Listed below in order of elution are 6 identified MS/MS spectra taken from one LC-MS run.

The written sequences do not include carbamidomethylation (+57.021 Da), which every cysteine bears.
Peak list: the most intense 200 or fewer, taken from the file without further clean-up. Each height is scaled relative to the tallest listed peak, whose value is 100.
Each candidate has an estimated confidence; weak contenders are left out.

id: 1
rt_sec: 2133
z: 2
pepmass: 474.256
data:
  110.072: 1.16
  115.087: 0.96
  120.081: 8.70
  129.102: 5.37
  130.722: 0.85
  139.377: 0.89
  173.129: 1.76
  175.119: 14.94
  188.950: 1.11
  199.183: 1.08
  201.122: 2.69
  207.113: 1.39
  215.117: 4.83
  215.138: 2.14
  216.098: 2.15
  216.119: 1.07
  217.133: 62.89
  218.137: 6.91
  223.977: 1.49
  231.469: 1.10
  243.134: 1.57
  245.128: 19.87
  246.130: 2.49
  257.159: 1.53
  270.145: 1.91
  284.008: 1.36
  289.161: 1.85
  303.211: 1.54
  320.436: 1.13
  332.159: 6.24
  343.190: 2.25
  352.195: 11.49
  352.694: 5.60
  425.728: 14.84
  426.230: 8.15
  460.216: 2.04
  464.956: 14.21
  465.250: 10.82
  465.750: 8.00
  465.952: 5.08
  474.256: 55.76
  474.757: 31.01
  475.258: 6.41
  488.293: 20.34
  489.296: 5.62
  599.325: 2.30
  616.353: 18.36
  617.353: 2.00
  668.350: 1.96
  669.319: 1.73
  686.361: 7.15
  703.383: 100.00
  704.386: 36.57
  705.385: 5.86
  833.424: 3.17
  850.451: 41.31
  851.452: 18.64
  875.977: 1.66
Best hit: PFSQGQKR
Reliability: 99%
Modifications: none; Share of listed intensity explained: 90%
What each peak is:
  120.081 imm. F
  175.119 y1
  216.098 int(SQ)
  217.133 a2
  218.137 a2 13C
  245.128 b2
  246.130 b2 13C
  257.159 int(QK)
  303.211 y2
  332.159 b3
  343.190 y6-H2O(2+)
  352.195 y6(2+)
  352.694 y6(2+) 13C
  425.728 y7(2+)
  426.230 y7(2+) 13C
  460.216 b4
  465.250 parent-H2O(2+)
  465.750 parent-H2O(2+) 13C
  474.256 parent(2+)
  474.757 parent(2+) 13C
  475.258 parent(2+) 13C2
  488.293 y4
  489.296 y4 13C
  599.325 y5-NH3
  616.353 y5
  617.353 y5 13C
  686.361 y6-NH3
  703.383 y6
  704.386 y6 13C
  705.385 y6 13C2
  833.424 y7-NH3
  850.451 y7
  851.452 y7 13C

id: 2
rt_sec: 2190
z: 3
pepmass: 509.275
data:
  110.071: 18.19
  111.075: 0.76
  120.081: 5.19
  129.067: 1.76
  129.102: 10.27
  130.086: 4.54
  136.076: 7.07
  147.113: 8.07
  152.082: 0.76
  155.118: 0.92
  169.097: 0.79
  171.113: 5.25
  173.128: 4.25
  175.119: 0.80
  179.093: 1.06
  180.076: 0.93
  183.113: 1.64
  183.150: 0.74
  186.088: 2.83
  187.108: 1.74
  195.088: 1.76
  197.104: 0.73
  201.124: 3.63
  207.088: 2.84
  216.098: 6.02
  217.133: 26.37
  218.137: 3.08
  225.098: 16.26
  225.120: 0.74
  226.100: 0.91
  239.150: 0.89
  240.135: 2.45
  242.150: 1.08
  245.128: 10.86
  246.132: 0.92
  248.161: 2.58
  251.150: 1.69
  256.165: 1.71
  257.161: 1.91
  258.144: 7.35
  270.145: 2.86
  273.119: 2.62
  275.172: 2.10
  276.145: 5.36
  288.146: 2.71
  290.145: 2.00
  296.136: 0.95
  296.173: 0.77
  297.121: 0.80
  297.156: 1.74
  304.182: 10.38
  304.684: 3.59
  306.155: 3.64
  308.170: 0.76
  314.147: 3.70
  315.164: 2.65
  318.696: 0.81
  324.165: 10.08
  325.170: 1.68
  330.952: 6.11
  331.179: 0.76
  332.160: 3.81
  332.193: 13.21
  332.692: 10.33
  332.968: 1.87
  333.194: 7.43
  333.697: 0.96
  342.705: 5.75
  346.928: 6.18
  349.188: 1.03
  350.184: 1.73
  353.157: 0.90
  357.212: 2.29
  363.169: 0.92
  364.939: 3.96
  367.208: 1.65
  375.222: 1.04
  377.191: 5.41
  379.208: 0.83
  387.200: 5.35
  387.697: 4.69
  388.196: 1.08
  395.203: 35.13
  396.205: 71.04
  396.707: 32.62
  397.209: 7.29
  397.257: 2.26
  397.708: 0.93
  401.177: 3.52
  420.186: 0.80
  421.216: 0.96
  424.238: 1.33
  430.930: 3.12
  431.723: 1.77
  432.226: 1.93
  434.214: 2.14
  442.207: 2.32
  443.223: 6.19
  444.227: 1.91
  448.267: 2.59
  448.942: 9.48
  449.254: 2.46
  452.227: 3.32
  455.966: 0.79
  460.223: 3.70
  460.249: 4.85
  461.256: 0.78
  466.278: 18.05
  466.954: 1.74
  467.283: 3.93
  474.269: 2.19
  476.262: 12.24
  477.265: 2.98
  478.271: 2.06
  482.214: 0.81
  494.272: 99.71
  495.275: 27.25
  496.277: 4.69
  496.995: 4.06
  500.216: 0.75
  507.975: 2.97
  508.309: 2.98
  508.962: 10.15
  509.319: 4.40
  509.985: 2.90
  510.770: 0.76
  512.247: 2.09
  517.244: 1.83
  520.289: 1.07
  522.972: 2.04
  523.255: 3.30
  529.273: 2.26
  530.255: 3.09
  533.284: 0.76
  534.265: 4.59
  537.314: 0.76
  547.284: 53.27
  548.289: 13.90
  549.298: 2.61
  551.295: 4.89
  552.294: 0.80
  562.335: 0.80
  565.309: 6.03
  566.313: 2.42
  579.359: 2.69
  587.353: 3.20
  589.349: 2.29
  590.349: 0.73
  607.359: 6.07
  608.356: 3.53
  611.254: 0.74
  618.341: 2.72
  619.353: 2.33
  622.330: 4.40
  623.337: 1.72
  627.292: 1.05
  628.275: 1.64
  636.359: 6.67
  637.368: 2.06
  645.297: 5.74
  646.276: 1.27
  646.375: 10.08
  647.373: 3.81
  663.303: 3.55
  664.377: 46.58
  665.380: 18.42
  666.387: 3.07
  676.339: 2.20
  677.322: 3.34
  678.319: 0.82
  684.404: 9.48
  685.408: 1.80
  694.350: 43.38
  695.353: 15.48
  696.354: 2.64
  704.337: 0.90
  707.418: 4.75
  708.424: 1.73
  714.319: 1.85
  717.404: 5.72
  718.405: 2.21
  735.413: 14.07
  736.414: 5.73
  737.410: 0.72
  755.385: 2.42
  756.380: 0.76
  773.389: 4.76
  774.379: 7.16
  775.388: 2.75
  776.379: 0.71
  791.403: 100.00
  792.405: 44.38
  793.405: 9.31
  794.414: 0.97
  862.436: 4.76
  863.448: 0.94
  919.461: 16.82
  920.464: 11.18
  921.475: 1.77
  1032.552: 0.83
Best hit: HSVAVIGAPFSQGQK
Reliability: 99%
Modifications: none; Share of listed intensity explained: 79%
What each peak is:
  110.071 imm. H
  111.075 imm. H 13C
  120.081 imm. F
  129.067 int(GA)
  129.102 y1-H2O
  130.086 y1-NH3
  147.113 y1
  169.097 int(AP)
  171.113 int(VA)
  186.088 int(QG)
  187.108 int(SV)
  197.104 a2
  207.088 b2-H2O
  216.098 int(SQ)
  217.133 int(PF-CO)
  218.137 int(PF-CO) 13C
  225.098 b2
  226.100 b2 13C
  242.150 int(IGA)
  245.128 int(PF)
  246.132 int(PF) 13C
  257.161 y2-H2O
  258.144 y2-NH3
  273.119 int(SQG)
  275.172 y2
  296.173 a3
  304.182 b6(2+)
  304.684 b6(2+) 13C
  306.155 b3-H2O
  314.147 int(QGQ)
  315.164 y3-NH3
  324.165 b3
  325.170 b3 13C
  332.160 int(PFS)
  332.193 y3
  357.212 int(SVAV)
  367.208 a4
  377.191 b4-H2O
  387.200 y7-H2O(2+)
  395.203 b4
  396.205 y7(2+)
  396.707 y7(2+) 13C
  397.209 y7(2+) 13C2
  397.708 y7(2+) 13C3
  401.177 int(SQGQ)
  420.186 int(FSQG)
  431.723 y8(2+)
  432.226 y8(2+) 13C
  443.223 y4-NH3
  444.227 y4-NH3 13C
  460.249 y4
  461.256 y4 13C
  466.278 a5
  467.283 a5 13C
  476.262 b5-H2O
  477.265 b5-H2O 13C
  494.272 b5
  495.275 b5 13C
  496.277 b5 13C2
  517.244 int(PFSQG)
  529.273 y5-H2O
  530.255 y5-NH3
  547.284 y5
  548.289 y5 13C
  549.298 y5 13C2
  579.359 a6
  589.349 b6-H2O
  590.349 b6-H2O 13C
  607.359 b6
  645.297 int(PFSQGQ)
  664.377 b7
  665.380 b7 13C
  666.387 b7 13C2
  676.339 y6-H2O
  677.322 y6-NH3
  678.319 y6-NH3 13C
  694.350 y6
  695.353 y6 13C
  696.354 y6 13C2
  707.418 a8
  708.424 a8 13C
  717.404 b8-H2O
  718.405 b8-H2O 13C
  735.413 b8
  736.414 b8 13C
  773.389 y7-H2O
  774.379 y7-NH3
  775.388 y7-NH3 13C
  791.403 y7
  792.405 y7 13C
  793.405 y7 13C2
  794.414 y7 13C3
  862.436 y8
  919.461 y9
  920.464 y9 13C
  921.475 y9 13C2
  1032.552 y10

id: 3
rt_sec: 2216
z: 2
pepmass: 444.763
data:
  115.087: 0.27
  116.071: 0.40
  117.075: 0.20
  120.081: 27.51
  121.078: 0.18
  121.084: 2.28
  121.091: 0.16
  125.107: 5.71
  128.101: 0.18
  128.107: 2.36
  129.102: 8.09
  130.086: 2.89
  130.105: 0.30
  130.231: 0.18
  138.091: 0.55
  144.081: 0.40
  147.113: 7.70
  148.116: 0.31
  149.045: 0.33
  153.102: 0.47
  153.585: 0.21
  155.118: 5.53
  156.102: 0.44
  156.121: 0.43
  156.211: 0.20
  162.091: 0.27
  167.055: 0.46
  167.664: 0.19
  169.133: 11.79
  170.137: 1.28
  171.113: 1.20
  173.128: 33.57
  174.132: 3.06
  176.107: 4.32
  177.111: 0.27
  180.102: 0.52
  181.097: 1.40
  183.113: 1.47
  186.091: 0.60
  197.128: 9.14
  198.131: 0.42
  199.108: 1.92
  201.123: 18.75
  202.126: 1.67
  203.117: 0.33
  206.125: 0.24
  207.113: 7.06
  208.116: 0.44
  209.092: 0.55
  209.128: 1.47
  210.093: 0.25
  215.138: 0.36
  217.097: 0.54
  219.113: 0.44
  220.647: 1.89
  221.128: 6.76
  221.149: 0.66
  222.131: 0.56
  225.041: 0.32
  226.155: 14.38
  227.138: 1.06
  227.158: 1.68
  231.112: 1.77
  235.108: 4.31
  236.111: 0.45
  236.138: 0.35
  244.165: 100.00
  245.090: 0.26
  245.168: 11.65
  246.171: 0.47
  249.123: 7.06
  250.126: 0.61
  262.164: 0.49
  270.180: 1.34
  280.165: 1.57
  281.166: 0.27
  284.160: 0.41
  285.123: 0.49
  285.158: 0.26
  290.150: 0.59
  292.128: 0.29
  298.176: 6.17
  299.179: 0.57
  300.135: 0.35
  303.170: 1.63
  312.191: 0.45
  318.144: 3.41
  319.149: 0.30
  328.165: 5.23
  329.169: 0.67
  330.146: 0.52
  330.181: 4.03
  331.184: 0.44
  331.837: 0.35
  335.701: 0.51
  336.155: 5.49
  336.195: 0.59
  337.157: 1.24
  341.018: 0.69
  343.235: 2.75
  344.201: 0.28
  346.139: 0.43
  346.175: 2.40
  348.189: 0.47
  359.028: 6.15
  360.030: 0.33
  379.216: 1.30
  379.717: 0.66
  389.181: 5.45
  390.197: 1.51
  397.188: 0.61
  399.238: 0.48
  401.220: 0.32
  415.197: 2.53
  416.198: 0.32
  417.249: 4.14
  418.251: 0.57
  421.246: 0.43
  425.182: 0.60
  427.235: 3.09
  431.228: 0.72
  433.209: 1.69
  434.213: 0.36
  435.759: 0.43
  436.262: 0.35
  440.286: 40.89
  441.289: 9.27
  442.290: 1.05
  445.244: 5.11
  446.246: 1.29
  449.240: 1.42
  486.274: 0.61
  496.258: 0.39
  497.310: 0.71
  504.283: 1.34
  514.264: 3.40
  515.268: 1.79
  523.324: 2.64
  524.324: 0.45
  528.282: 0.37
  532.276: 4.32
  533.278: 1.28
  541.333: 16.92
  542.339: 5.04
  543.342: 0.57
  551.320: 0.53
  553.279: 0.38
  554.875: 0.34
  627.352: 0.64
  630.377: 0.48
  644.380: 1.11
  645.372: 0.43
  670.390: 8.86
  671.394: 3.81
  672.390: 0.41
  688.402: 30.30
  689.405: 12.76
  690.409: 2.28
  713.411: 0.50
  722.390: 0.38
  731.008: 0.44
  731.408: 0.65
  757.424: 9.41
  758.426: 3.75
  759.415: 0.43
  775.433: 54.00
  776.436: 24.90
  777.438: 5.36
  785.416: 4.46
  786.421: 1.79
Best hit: LSFTPVPK
Reliability: 99%
Modifications: none; Share of listed intensity explained: 87%
What each peak is:
  120.081 imm. F
  121.084 imm. F 13C
  129.102 y1-H2O
  130.086 y1-NH3
  130.105 y1-H2O 13C
  147.113 y1
  148.116 y1 13C
  169.133 int(PV-CO)
  170.137 int(PV-CO) 13C
  171.113 int(TP-CO)
  173.128 a2
  174.132 a2 13C
  181.097 int(TP-H2O)
  183.113 b2-H2O
  197.128 int(PV)
  198.131 int(PV) 13C
  199.108 int(TP)
  201.123 b2
  202.126 b2 13C
  207.113 int(SF-CO)
  208.116 int(SF-CO) 13C
  217.097 int(SF-H2O)
  220.647 y4(2+)
  221.128 int(FT-CO)
  221.149 y4(2+) 13C
  222.131 int(FT-CO) 13C
  226.155 y2-H2O
  227.138 y2-NH3
  227.158 y2-H2O 13C
  231.112 int(FT-H2O)
  235.108 int(SF)
  236.111 int(SF) 13C
  244.165 y2
  245.168 y2 13C
  246.171 y2 13C2
  249.123 int(FT)
  250.126 int(FT) 13C
  262.164 y5-H2O(2+)
  280.165 int(TPV-H2O)
  281.166 int(TPV-H2O) 13C
  298.176 int(TPV)
  299.179 int(TPV) 13C
  318.144 int(SFT-H2O)
  319.149 int(SFT-H2O) 13C
  328.165 int(FTP-H2O)
  329.169 int(FTP-H2O) 13C
  330.181 b3-H2O
  331.184 b3-H2O 13C
  335.701 y6-H2O(2+)
  336.155 int(SFT)
  336.195 y6-NH3(2+)
  337.157 int(SFT) 13C
  343.235 y3
  346.175 int(FTP)
  348.189 b3
  379.216 y7-H2O(2+)
  379.717 y7-H2O(2+) 13C
  421.246 a4
  431.228 b4-H2O
  433.209 int(SFTP)
  434.213 int(SFTP) 13C
  435.759 parent-H2O(2+)
  436.262 parent-H2O(2+) 13C
  440.286 y4
  441.289 y4 13C
  442.290 y4 13C2
  445.244 int(FTPV)
  446.246 int(FTPV) 13C
  449.240 b4
  523.324 y5-H2O
  524.324 y5-H2O 13C
  528.282 b5-H2O
  541.333 y5
  542.339 y5 13C
  543.342 y5 13C2
  627.352 b6-H2O
  670.390 y6-H2O
  671.394 y6-H2O 13C
  688.402 y6
  689.405 y6 13C
  690.409 y6 13C2
  757.424 y7-H2O
  758.426 y7-H2O 13C
  775.433 y7
  776.436 y7 13C
  777.438 y7 13C2

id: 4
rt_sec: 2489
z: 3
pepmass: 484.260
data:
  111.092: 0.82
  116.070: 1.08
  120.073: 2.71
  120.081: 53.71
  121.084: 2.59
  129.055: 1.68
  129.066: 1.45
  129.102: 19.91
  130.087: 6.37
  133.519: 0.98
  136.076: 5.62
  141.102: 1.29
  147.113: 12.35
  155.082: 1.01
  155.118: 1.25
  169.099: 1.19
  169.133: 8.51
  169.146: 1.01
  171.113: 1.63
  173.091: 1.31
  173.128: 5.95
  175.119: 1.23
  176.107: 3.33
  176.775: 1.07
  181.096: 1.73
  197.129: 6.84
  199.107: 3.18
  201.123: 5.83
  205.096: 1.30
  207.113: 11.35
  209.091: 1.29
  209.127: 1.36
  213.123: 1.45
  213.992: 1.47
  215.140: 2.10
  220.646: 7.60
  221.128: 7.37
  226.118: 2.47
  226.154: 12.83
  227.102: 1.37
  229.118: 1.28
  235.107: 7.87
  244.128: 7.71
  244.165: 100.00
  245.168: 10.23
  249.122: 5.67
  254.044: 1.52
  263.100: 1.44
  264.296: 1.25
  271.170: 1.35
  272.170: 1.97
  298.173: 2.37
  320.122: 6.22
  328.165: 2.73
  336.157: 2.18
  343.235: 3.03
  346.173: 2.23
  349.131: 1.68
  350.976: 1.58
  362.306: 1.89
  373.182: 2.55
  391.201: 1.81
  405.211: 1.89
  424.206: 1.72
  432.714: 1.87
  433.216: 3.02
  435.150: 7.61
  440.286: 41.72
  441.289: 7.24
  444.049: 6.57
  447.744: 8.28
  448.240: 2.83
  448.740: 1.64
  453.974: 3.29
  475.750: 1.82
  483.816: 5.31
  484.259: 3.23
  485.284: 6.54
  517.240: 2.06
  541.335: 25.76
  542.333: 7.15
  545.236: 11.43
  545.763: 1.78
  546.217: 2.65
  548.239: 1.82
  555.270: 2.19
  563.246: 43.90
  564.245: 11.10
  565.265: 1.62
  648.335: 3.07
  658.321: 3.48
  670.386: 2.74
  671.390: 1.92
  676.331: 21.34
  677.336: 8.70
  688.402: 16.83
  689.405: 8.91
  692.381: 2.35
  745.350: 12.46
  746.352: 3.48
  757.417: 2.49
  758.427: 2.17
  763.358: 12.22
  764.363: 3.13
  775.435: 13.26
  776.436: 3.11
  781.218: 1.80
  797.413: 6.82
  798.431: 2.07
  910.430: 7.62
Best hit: KDFGDLSFTPVPK
Reliability: 90%
Modifications: none; Share of listed intensity explained: 84%
What each peak is:
  120.081 imm. F
  121.084 imm. F 13C
  129.102 y1-H2O
  130.087 y1-NH3
  147.113 y1
  169.133 int(PV-CO)
  171.113 int(TP-CO)
  173.128 int(LS-CO)
  181.096 int(TP-H2O)
  197.129 int(PV)
  199.107 int(TP)
  201.123 int(LS)
  205.096 int(FG)
  207.113 int(SF-CO)
  220.646 y4(2+)
  221.128 int(FT-CO)
  226.118 b2-H2O
  226.154 y2-H2O
  227.102 b2-NH3
  229.118 int(DL)
  235.107 int(SF)
  244.128 b2
  244.165 y2
  245.168 y2 13C
  249.122 int(FT)
  271.170 y5(2+)
  298.173 int(TPV)
  320.122 int(DFG)
  328.165 int(FTP-H2O)
  336.157 int(SFT)
  343.235 y3
  346.173 int(FTP)
  391.201 b3
  435.150 int(DFGD)
  440.286 y4
  441.289 y4 13C
  484.259 parent(3+)
  541.335 y5
  542.333 y5 13C
  545.236 b5-H2O
  545.763 b10-H2O(2+)
  546.217 b5-NH3
  563.246 b5
  564.245 b5 13C
  648.335 a6
  658.321 b6-H2O
  670.386 y6-H2O
  671.390 y6-H2O 13C
  676.331 b6
  677.336 b6 13C
  688.402 y6
  689.405 y6 13C
  745.350 b7-H2O
  746.352 b7-H2O 13C
  757.417 y7-H2O
  758.427 y7-H2O 13C
  763.358 b7
  764.363 b7 13C
  775.435 y7
  776.436 y7 13C
  910.430 b8

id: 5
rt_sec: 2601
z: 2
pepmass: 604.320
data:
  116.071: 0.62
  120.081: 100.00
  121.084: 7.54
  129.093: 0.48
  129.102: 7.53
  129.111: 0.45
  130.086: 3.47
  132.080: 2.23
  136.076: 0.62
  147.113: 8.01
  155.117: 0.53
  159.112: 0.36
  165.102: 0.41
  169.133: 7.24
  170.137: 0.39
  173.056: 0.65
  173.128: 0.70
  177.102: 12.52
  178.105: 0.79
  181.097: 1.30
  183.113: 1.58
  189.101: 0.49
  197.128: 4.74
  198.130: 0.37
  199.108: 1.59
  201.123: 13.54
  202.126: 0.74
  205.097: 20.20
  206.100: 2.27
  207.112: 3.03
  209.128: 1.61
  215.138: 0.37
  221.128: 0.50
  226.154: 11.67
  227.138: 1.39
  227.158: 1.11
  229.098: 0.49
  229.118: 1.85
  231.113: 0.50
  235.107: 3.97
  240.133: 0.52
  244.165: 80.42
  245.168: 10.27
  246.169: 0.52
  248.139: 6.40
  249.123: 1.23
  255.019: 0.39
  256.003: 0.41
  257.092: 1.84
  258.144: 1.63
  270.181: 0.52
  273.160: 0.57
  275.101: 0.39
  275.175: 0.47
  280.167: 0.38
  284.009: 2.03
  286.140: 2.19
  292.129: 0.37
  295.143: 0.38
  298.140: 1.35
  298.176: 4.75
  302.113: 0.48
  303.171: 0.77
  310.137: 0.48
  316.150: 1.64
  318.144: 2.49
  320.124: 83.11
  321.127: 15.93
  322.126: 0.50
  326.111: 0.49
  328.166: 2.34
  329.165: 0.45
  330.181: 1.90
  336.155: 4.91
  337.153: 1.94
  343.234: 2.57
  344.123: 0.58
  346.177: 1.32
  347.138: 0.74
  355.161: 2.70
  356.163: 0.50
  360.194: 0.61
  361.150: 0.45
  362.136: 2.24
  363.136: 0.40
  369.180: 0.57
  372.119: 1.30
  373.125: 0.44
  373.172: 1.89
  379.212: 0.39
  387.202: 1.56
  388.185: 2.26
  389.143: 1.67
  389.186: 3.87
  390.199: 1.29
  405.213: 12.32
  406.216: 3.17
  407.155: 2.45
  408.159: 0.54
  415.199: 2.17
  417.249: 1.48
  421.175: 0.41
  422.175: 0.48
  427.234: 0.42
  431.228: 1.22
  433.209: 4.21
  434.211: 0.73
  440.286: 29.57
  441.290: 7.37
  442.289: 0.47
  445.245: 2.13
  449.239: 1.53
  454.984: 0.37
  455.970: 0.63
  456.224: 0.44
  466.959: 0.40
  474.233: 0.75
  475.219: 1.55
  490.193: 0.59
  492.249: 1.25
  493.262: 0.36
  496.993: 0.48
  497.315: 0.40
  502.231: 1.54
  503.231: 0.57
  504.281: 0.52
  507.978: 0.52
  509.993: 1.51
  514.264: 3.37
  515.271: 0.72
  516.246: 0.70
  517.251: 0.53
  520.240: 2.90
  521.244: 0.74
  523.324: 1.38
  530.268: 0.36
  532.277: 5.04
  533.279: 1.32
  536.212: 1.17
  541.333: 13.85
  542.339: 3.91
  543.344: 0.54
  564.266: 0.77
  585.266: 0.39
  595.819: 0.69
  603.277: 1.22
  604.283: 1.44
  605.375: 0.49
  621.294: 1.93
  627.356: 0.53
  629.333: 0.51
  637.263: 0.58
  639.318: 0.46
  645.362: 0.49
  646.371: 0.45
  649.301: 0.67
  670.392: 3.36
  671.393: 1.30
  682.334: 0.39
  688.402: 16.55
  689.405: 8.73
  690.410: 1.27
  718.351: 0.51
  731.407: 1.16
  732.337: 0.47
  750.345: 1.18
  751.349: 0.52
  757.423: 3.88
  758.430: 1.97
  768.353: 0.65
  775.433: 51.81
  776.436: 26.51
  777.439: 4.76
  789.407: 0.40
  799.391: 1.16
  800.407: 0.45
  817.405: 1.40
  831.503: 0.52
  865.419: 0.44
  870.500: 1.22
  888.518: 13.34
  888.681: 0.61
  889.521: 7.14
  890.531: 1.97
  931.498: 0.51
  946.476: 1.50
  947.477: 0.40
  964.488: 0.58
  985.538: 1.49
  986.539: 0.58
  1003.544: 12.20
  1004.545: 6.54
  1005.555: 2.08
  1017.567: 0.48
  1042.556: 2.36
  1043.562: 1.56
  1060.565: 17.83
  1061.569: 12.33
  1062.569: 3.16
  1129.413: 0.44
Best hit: FGDLSFTPVPK
Reliability: 99%
Modifications: none; Share of listed intensity explained: 88%
What each peak is:
  120.081 imm. F
  121.084 imm. F 13C
  129.102 y1-H2O
  130.086 y1-NH3
  147.113 y1
  169.133 int(PV-CO)
  170.137 int(PV-CO) 13C
  173.056 int(GD)
  173.128 int(LS-CO)
  177.102 a2
  178.105 a2 13C
  181.097 int(TP-H2O)
  183.113 int(LS-H2O)
  197.128 int(PV)
  198.130 int(PV) 13C
  199.108 int(TP)
  201.123 int(LS)
  202.126 int(LS) 13C
  205.097 b2
  206.100 b2 13C
  207.112 int(SF-CO)
  221.128 int(FT-CO)
  226.154 y2-H2O
  227.138 y2-NH3
  227.158 y2-H2O 13C
  229.118 int(DL)
  231.113 int(FT-H2O)
  235.107 int(SF)
  244.165 y2
  245.168 y2 13C
  246.169 y2 13C2
  249.123 int(FT)
  280.167 int(TPV-H2O)
  286.140 int(GDL)
  292.129 a3
  298.140 int(DLS-H2O)
  298.176 int(TPV)
  302.113 b3-H2O
  316.150 int(DLS)
  318.144 int(SFT-H2O)
  320.124 b3
  321.127 b3 13C
  328.166 int(FTP-H2O)
  336.155 int(SFT)
  343.234 y3
  346.177 int(FTP)
  373.172 int(GDLS)
  379.212 y7-H2O(2+)
  405.213 a4
  406.216 a4 13C
  415.199 b4-H2O
  433.209 b4
  434.211 b4 13C
  440.286 y4
  441.290 y4 13C
  442.289 y4 13C2
  445.245 int(FTPV)
  449.239 int(LSFT)
  502.231 b5-H2O
  503.231 b5-H2O 13C
  520.240 b5
  521.244 b5 13C
  523.324 y5-H2O
  541.333 y5
  542.339 y5 13C
  543.344 y5 13C2
  649.301 b6-H2O
  670.392 y6-H2O
  671.393 y6-H2O 13C
  688.402 y6
  689.405 y6 13C
  690.410 y6 13C2
  750.345 b7-H2O
  751.349 b7-H2O 13C
  757.423 y7-H2O
  758.430 y7-H2O 13C
  768.353 b7
  775.433 y7
  776.436 y7 13C
  777.439 y7 13C2
  870.500 y8-H2O
  888.518 y8
  889.521 y8 13C
  890.531 y8 13C2
  985.538 y9-H2O
  986.539 y9-H2O 13C
  1003.544 y9
  1004.545 y9 13C
  1005.555 y9 13C2
  1042.556 y10-H2O
  1043.562 y10-H2O 13C
  1060.565 y10
  1061.569 y10 13C
  1062.569 y10 13C2

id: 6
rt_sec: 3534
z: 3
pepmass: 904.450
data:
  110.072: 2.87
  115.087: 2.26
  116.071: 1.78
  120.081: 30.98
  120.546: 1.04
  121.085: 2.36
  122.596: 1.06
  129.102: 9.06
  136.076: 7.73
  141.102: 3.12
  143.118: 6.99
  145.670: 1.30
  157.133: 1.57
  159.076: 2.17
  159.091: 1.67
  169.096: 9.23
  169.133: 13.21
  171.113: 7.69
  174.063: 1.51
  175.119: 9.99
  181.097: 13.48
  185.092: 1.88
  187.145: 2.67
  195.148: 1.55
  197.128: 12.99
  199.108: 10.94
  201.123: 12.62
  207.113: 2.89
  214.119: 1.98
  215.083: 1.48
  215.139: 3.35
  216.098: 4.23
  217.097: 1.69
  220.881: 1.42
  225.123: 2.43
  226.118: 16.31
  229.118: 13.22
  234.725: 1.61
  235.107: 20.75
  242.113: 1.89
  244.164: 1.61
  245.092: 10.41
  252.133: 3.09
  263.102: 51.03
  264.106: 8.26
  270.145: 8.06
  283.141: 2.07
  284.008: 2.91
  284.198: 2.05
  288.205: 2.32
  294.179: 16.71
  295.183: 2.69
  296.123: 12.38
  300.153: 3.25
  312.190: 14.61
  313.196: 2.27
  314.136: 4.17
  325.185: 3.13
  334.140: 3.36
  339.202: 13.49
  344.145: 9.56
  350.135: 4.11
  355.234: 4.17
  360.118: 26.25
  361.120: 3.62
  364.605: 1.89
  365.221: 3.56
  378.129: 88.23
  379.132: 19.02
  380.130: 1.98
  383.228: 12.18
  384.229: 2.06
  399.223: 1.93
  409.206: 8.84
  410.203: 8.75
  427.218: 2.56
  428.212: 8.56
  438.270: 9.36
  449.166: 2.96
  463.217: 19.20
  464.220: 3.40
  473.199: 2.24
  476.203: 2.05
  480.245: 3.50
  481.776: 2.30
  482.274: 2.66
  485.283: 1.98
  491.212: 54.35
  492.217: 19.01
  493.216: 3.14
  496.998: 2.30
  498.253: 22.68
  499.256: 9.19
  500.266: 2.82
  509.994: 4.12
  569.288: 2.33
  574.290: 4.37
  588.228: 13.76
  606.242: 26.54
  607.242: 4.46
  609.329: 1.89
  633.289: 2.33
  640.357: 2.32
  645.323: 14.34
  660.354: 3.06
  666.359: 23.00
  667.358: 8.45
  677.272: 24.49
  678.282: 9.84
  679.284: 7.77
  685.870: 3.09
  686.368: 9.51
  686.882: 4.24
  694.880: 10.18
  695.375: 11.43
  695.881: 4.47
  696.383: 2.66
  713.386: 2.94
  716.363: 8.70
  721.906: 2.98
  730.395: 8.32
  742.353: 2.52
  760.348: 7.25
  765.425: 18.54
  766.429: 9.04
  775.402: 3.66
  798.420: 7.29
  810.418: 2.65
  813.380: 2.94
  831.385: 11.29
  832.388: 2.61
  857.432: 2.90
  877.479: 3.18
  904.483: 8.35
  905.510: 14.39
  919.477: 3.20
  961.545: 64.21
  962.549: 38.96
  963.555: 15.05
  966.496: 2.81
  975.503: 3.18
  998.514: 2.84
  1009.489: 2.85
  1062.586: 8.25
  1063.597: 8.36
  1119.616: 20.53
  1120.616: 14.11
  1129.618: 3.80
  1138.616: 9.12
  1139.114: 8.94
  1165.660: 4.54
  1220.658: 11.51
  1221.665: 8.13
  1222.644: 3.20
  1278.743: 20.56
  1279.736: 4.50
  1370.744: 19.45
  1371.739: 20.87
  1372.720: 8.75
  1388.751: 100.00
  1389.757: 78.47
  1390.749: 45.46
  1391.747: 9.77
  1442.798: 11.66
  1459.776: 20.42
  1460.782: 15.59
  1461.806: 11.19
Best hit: [+42.0106]-SFDVDGLDPSFTPATGTPVVGGLTYR
Reliability: 90%
Modifications: acetylation on the N-terminus; Share of listed intensity explained: 46%
What each peak is:
  120.081 imm. F
  121.085 imm. F 13C
  136.076 imm. Y
  175.119 y1
  214.119 int(VGG)
  252.133 int(TPA-H2O)
  270.145 int(TPA)
  428.212 int(PATGT)
  463.217 a4
  464.220 a4 13C
  473.199 b4-H2O
  491.212 b4
  492.217 b4 13C
  493.216 b4 13C2
  588.228 b5-H2O
  606.242 b5
  607.242 b5 13C
  609.329 y5
  666.359 y6
  667.358 y6 13C
  685.870 y14-H2O(2+)
  686.368 y14-NH3(2+)
  694.880 y14(2+)
  695.375 y14(2+) 13C
  695.881 y14(2+) 13C2
  696.383 y14(2+) 13C3
  765.425 y7
  766.429 y7 13C
  810.418 y16-NH3(2+)
  961.545 y9
  962.549 y9 13C
  963.555 y9 13C2
  1062.586 y10
  1063.597 y10 13C
  1119.616 y11
  1120.616 y11 13C
  1220.658 y12
  1221.665 y12 13C
  1370.744 y14-H2O
  1371.739 y14-NH3
  1388.751 y14
  1389.757 y14 13C
  1390.749 y14 13C2
  1391.747 y14 13C3

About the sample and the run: Species of origin: Homo sapiens. Fragmented by HCD.